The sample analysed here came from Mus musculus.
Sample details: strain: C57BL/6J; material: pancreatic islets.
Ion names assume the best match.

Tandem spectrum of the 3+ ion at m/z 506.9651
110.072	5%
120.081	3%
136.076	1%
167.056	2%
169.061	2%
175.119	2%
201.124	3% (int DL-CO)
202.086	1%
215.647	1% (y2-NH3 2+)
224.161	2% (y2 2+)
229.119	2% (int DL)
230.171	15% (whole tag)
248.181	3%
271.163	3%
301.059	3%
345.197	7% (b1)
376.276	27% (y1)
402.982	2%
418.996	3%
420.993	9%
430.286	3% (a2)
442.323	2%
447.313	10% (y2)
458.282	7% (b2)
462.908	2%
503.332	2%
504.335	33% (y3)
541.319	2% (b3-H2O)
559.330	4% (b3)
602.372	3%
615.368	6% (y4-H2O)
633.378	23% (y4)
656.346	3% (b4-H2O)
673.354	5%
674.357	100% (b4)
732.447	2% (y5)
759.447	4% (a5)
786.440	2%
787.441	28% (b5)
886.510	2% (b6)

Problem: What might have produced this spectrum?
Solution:
- (tmt)-N(deam)ITDLVEGAK(tmt): almost certain

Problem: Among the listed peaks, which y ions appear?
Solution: y1, y2, y3, y4 and y5.

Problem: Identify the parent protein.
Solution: Choline transporter-like protein 2 (Slc44a2, Q8BY89), residues 200 to 209.

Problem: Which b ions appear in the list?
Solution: b1, b2, b3, b4, b5 and b6.